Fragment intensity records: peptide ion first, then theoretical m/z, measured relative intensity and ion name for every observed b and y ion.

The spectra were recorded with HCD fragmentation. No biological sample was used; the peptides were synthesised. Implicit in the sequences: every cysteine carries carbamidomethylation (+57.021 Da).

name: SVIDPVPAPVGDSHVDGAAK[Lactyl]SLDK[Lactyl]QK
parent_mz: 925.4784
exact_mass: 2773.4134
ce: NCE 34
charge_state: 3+
data:
  - [147.11, 131, "y(1)"]
  - [187.11, 780, "b(2)"]
  - [275.17, 117, "y(2)"]
  - [300.19, 155, "b(3)"]
  - [415.22, 172, "b(4)"]
  - [475.29, 210, "y(3)"]
  - [512.27, 132, "b(5)"]
  - [590.31, 217, "y(4)"]
  - [611.34, 94, "b(6)"]
  - [703.40, 101, "y(5)"]
  - [790.43, 203, "y(6)"]
  - [814.42, 76, "y(14)++"]
  - [900.44, 113, "y(16)++"]
  - [990.55, 110, "y(7)"]
  - [998.50, 739, "y(18)++"]
  - [1034.02, 111, "y(19)++"]
  - [1061.58, 97, "y(8)"]
  - [1082.55, 1000, "y(20)++"]
  - [1180.61, 208, "y(22)++"]
  - [1189.64, 263, "y(10)"]
  - [1304.67, 421, "y(11)"]
  - [1403.74, 104, "y(12)"]
  - [1540.80, 95, "y(13)"]
  - [1627.83, 109, "y(14)"]

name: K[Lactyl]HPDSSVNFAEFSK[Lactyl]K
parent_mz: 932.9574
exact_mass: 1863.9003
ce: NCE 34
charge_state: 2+
data:
  - [147.11, 46, "y(1)"]
  - [338.18, 1000, "b(2)"]
  - [347.23, 93, "y(2)"]
  - [434.26, 78, "y(3)"]
  - [435.24, 12, "b(3)"]
  - [550.26, 21, "b(4)"]
  - [581.33, 69, "y(4)"]
  - [710.37, 48, "y(5)"]
  - [724.33, 14, "b(6)"]
  - [781.41, 51, "y(6)"]
  - [832.90, 13, "y(14)++"]
  - [928.48, 44, "y(7)"]
  - [937.44, 44, "b(8)"]
  - [1042.52, 51, "y(8)"]
  - [1084.51, 23, "b(9)"]
  - [1141.59, 17, "y(9)"]
  - [1155.54, 20, "b(10)"]
  - [1228.62, 15, "y(10)"]
  - [1284.59, 23, "b(11)"]
  - [1315.65, 37, "y(11)"]
  - [1430.68, 25, "y(12)"]
  - [1431.65, 27, "b(12)"]
  - [1518.69, 19, "b(13)"]
  - [1527.73, 284, "y(13)"]

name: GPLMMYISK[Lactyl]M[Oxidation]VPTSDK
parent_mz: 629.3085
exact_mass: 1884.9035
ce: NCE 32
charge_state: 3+
data:
  - [147.11, 307, "y(1)"]
  - [175.09, 46, "y(3)++"]
  - [268.17, 171, "b(3)"]
  - [274.14, 204, "y(5)++"]
  - [349.17, 202, "y(3)"]
  - [399.21, 113, "b(4)"]
  - [450.22, 123, "y(4)"]
  - [497.25, 152, "y(8)++"]
  - [540.77, 158, "y(9)++"]
  - [547.27, 1000, "y(5)"]
  - [547.27, 1000, "b(9)++"]
  - [597.31, 6, "y(10)++"]
  - [620.79, 45, "b(10)++"]
  - [646.34, 237, "y(6)"]
  - [693.31, 162, "b(6)"]
  - [793.38, 241, "y(7)"]
  - [806.39, 188, "b(7)"]
  - [870.41, 11, "b(15)++"]
  - [893.43, 53, "b(8)"]
  - [993.49, 24, "y(8)"]
  - [1080.52, 77, "y(9)"]
  - [1093.54, 15, "b(9)"]
  - [1193.61, 5, "y(10)"]
  - [1240.58, 6, "b(10)"]
  - [1339.65, 6, "b(11)"]
  - [1487.71, 4, "y(12)"]

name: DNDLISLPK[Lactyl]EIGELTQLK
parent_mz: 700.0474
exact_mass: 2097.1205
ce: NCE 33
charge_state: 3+
data:
  - [147.11, 109, "y(1)"]
  - [230.08, 266, "b(2)"]
  - [260.20, 144, "y(2)"]
  - [345.10, 1000, "b(3)"]
  - [388.26, 89, "y(3)"]
  - [451.27, 13, "y(8)++"]
  - [458.19, 378, "b(4)"]
  - [489.30, 222, "y(4)"]
  - [571.27, 65, "b(5)"]
  - [602.39, 177, "y(5)"]
  - [615.85, 18, "y(10)++"]
  - [658.30, 46, "b(6)"]
  - [664.38, 977, "y(11)++"]
  - [720.92, 61, "y(12)++"]
  - [731.43, 135, "y(6)"]
  - [771.39, 47, "b(7)"]
  - [788.45, 757, "y(7)"]
  - [901.54, 341, "y(8)"]
  - [1030.58, 383, "y(9)"]
  - [1068.56, 45, "b(9)"]
  - [1230.69, 124, "y(10)"]
  - [1327.75, 291, "y(11)"]
  - [1527.86, 15, "y(13)"]

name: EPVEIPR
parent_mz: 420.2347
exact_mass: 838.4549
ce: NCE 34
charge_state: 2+
data:
  - [175.12, 1000, "y(1)"]
  - [227.10, 77, "b(2)"]
  - [272.17, 624, "y(2)"]
  - [385.26, 404, "y(3)"]
  - [514.30, 593, "y(4)"]
  - [613.37, 488, "y(5)"]

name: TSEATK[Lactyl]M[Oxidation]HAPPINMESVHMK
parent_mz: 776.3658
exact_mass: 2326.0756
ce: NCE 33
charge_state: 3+
data:
  - [147.11, 294, "y(1)"]
  - [189.09, 382, "b(2)"]
  - [278.15, 90, "y(2)"]
  - [318.13, 107, "b(3)"]
  - [415.21, 268, "y(3)"]
  - [601.31, 194, "y(5)"]
  - [641.82, 560, "y(11)++"]
  - [730.36, 142, "y(6)"]
  - [861.40, 112, "y(7)"]
  - [969.97, 137, "y(16)++"]
  - [974.42, 109, "b(8)"]
  - [975.44, 337, "y(8)"]
  - [1005.48, 206, "y(17)++"]
  - [1025.47, 104, "b(18)++"]
  - [1045.46, 302, "b(9)"]
  - [1185.58, 252, "y(10)"]
  - [1282.63, 1000, "y(11)"]
  - [1353.67, 147, "y(12)"]

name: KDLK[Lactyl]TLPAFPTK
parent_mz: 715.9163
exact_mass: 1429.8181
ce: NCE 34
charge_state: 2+
data:
  - [147.11, 123, "y(1)"]
  - [244.13, 900, "b(2)"]
  - [357.21, 500, "b(3)"]
  - [537.81, 17, "y(9)++"]
  - [557.33, 276, "b(4)"]
  - [660.37, 21, "y(6)"]
  - [874.50, 876, "y(8)"]
  - [1074.62, 843, "y(9)"]
  - [1187.70, 1000, "y(10)"]

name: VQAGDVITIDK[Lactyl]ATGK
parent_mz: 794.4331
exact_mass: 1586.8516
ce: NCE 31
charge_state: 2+
data:
  - [147.11, 79, "y(1)"]
  - [204.13, 79, "y(2)"]
  - [228.13, 1000, "b(2)"]
  - [299.17, 170, "b(3)"]
  - [305.18, 126, "y(3)"]
  - [376.22, 96, "y(4)"]
  - [471.22, 198, "b(5)"]
  - [509.79, 7, "y(9)++"]
  - [570.29, 82, "b(6)"]
  - [576.34, 161, "y(5)"]
  - [683.37, 24, "b(7)"]
  - [691.36, 224, "y(6)"]
  - [692.87, 4, "b(13)++"]
  - [744.90, 10, "y(14)++"]
  - [784.42, 19, "b(8)"]
  - [905.49, 411, "y(8)"]
  - [1018.58, 384, "y(9)"]
  - [1117.65, 137, "y(10)"]
  - [1232.67, 55, "y(11)"]
  - [1289.69, 222, "y(12)"]
  - [1360.73, 452, "y(13)"]
  - [1488.79, 1, "y(14)"]

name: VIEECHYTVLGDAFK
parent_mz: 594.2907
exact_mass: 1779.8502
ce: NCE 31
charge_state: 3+
data:
  - [147.11, 863, "y(1)"]
  - [213.16, 698, "b(2)"]
  - [294.18, 576, "y(2)"]
  - [342.20, 58, "b(3)"]
  - [365.22, 560, "y(3)"]
  - [466.20, 46, "b(7)++"]
  - [480.25, 222, "y(4)"]
  - [507.27, 43, "y(9)++"]
  - [537.27, 461, "y(5)"]
  - [575.80, 225, "y(10)++"]
  - [631.28, 12, "b(5)"]
  - [650.35, 374, "y(6)"]
  - [655.81, 221, "y(11)++"]
  - [720.33, 149, "y(12)++"]
  - [749.42, 147, "y(7)"]
  - [768.33, 83, "b(6)"]
  - [784.86, 1000, "y(13)++"]
  - [841.40, 562, "y(14)++"]
  - [850.47, 599, "y(8)"]
  - [931.40, 16, "b(7)"]
  - [1013.53, 476, "y(9)"]
  - [1032.45, 126, "b(8)"]
  - [1150.59, 177, "y(10)"]
  - [1310.62, 53, "y(11)"]
  - [1439.66, 4, "y(12)"]

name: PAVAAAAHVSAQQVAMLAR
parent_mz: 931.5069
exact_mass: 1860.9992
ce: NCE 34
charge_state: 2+
data:
  - [169.10, 175, "b(2)"]
  - [175.12, 402, "y(1)"]
  - [246.16, 62, "y(2)"]
  - [268.17, 1000, "b(3)"]
  - [339.20, 582, "b(4)"]
  - [410.24, 513, "b(5)"]
  - [481.28, 311, "b(6)"]
  - [552.31, 141, "b(7)"]
  - [587.32, 67, "y(11)++"]
  - [844.45, 40, "b(18)++"]

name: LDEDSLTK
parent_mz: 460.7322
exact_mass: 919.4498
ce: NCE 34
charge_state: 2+
data:
  - [147.11, 354, "y(1)"]
  - [229.12, 245, "b(2)"]
  - [248.16, 421, "y(2)"]
  - [361.24, 100, "y(3)"]
  - [448.28, 306, "y(4)"]
  - [560.22, 45, "b(5)"]
  - [563.30, 201, "y(5)"]
  - [692.35, 498, "y(6)"]
  - [807.37, 1000, "y(7)"]

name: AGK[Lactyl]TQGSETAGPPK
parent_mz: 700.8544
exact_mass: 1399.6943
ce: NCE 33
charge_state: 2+
data:
  - [129.07, 64, "b(2)"]
  - [147.11, 112, "y(1)"]
  - [244.17, 139, "y(2)"]
  - [329.18, 984, "b(3)"]
  - [341.22, 579, "y(3)"]
  - [398.24, 487, "y(4)"]
  - [430.23, 243, "b(4)"]
  - [469.28, 171, "y(5)"]
  - [486.24, 14, "y(10)++"]
  - [536.77, 22, "y(11)++"]
  - [558.29, 30, "b(5)"]
  - [570.32, 181, "y(6)"]
  - [615.31, 24, "b(6)"]
  - [636.83, 30, "y(12)++"]
  - [699.37, 118, "y(7)"]
  - [786.40, 189, "y(8)"]
  - [843.42, 1000, "y(9)"]
  - [932.43, 14, "b(9)"]
  - [971.48, 462, "y(10)"]
  - [1003.47, 12, "b(10)"]
  - [1060.49, 14, "b(11)"]
  - [1072.53, 988, "y(11)"]
  - [1272.64, 15, "y(12)"]

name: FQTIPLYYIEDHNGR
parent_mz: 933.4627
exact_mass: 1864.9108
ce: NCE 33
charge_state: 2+
data:
  - [175.12, 212, "y(1)"]
  - [276.13, 441, "b(2)"]
  - [377.18, 329, "b(3)"]
  - [483.24, 391, "y(4)"]
  - [598.27, 66, "y(5)"]
  - [688.83, 57, "y(11)++"]
  - [727.31, 103, "y(6)"]
  - [840.40, 86, "y(7)"]
  - [1003.46, 120, "y(8)"]
  - [1139.61, 40, "b(9)"]
  - [1166.52, 151, "y(9)"]
  - [1279.61, 41, "y(10)"]
  - [1376.66, 1000, "y(11)"]
  - [1590.79, 48, "y(13)"]